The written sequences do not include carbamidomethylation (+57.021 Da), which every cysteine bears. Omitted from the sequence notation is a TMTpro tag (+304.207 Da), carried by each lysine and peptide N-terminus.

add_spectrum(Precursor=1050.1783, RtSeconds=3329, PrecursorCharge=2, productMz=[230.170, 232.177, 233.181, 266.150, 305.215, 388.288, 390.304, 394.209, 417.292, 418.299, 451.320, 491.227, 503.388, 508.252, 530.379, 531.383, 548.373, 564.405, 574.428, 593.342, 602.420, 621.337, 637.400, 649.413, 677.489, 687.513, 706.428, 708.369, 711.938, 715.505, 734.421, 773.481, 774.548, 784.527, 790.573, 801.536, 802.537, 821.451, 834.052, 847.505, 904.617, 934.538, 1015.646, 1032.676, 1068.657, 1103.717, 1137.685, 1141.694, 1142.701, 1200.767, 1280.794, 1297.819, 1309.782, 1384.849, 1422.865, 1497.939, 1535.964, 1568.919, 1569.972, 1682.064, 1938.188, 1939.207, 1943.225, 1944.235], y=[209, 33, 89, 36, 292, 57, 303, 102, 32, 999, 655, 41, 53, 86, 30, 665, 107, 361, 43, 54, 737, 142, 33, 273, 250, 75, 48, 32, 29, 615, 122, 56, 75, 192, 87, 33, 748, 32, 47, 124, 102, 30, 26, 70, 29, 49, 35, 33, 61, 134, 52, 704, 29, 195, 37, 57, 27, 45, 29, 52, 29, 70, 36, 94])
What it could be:
#1 ILALSPPAQNLLLK - 0.99
Intensity explained: 83%; Backbone bonds with an ion: 13 of 13; Source protein: Lysosomal acid glucosylceramidase (GBA1, P04062); Protein positions: 132-145; Protein's organism: Homo sapiens; Peptide ends: one end was not made by the enzyme; Order not shown by the fragments: none
What each peak is:
ion	m/z
b1	418.299
b5	802.537
b3	602.420
y9	1297.819
b2	531.383
y1	451.320
b4	715.505
y2	564.405
a1	390.304
whole tag	305.215
y9++	649.413
y3	677.489
y10	1384.849
b5-H2O	784.527
int. PPAQNL	621.337
y8	1200.767
y5	904.617
int. PPAQ	394.209
y4	790.573
int. PPAQN	508.252
a5	774.548
a4	687.513
y6	1032.676
y11	1497.939
a2	503.388
y13	1682.064
y9-NH3	1280.794
y7	1103.717
a3	574.428
b11	1422.865
int. PPA	266.150
b10	1309.782
y6-NH3	1015.646

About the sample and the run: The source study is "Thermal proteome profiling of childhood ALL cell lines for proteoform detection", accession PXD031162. This sample is of Homo sapiens origin. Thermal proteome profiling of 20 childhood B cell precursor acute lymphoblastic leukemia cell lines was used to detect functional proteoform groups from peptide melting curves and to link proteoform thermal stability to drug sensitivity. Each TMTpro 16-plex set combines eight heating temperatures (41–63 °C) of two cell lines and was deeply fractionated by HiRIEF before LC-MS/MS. Cells heated 3 min at 8 temperatures (41–63 °C), freeze-thaw lysis, soluble fraction digested with Lys-C/trypsin, TMTpro 16-plex labeled (two cell lines per set), HiRIEF fractionation (pI 3-10), nanoLC C18 on Q Exactive HF, DDA top5 HCD. Sample details: material: cells; health: childhood B cell precursor acute lymphoblastic leukemia; extract: soluble protein after heat treatment; fraction: 56. Cleavage enzyme: trypsin. Note that the data were acquired on Q Exactive HF with HCD fragmentation.